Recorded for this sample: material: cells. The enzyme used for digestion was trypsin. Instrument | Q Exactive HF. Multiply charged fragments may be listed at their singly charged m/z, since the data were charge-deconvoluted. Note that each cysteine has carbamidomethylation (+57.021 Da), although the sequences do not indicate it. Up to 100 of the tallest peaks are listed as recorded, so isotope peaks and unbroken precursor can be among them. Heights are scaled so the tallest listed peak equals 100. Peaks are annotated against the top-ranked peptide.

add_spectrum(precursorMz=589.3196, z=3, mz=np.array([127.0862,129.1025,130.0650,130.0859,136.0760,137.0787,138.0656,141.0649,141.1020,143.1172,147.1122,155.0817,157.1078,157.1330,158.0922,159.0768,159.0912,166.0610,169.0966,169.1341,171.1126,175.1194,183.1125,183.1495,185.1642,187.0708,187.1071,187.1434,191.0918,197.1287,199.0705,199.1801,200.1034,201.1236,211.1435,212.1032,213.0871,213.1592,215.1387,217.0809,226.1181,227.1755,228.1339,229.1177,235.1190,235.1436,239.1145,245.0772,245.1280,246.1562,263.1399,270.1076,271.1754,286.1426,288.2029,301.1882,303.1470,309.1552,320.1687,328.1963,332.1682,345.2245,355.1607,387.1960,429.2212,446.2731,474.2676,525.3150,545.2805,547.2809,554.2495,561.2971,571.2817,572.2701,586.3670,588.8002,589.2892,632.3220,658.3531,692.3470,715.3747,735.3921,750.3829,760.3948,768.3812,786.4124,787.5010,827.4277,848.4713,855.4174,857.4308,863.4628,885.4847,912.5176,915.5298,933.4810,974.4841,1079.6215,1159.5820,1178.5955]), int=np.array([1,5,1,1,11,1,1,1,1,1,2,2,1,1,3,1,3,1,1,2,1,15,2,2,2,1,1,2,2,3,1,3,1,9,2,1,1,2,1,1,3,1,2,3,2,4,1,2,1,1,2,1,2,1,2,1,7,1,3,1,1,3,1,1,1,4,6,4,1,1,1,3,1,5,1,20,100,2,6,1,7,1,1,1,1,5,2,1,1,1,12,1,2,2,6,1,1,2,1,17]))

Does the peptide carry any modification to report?
No, there is none to report.

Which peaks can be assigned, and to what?
y1 at 175.1194, y2 at 288.2029, y4 at 446.2731, y5 at 561.2971, y6 at 658.3531, y7 at 715.3747, y8 at 786.4124, y9 at 885.4847, b2 at 229.1177, b3 at 286.1426, b7 at 572.2701, b9 at 768.3812, y1-H2O at 157.1078, y1-NH3 at 158.0922, y2-NH3 at 271.1754, y11-H2O at 1079.6215, b7-H2O at 554.2495, b9-H2O at 750.3829, b10-H2O at 863.4628, a2 at 201.1236, int. AGP at 226.1181, int. LGG at 228.1339, int. GPD at 270.1076

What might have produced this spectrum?
DLGGAGTPVLVAGPDGTLR
How sure: near certain